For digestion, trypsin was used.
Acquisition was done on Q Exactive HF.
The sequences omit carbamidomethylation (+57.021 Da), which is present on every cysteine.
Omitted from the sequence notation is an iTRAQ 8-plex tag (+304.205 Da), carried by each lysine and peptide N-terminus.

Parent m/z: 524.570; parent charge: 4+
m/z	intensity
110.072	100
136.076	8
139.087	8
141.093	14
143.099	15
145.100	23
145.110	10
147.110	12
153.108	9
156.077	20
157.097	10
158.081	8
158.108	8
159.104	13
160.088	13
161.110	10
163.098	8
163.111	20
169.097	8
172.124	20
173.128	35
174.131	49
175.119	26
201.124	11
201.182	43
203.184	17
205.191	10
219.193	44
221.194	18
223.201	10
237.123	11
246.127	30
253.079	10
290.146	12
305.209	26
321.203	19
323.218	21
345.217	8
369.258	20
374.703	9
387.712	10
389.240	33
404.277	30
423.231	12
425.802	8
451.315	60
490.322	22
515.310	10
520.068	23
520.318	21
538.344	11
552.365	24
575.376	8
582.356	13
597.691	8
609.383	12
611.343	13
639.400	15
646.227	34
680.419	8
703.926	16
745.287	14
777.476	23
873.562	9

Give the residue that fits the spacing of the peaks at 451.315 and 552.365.
The two peaks differ by 101.050; this matches threonine (T), residue mass 101.048.

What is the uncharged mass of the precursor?
With 1.00728 as the proton mass, (m/z − 1.00728) × 4 = 2094.251 Da.

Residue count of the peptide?
It contains 10 residues.

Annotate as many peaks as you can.
451.315 y1 +K
552.365 y2 +T
345.217 y3 2+ +H
369.258 b1 2+ +K
425.802 b2 2+ +I
490.322 b3 2+ +E
575.376 b5 2+ +IG
639.400 b6 2+ +Q
703.926 b7 2+ +E
515.310 b8 3+ +H
538.344 b4-NH3 2+
520.068 prec-H2O 4+
520.318 prec-NH3 4+
110.072 imm(H)

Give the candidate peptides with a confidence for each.
#1 KIEIGQEHTK [confident]

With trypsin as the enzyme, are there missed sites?
Yes; the enzyme missed 1, after K1.

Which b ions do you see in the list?
b1, b2, b3, b5, b6, b7 and b8.

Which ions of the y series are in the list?
y1, y2 and y3.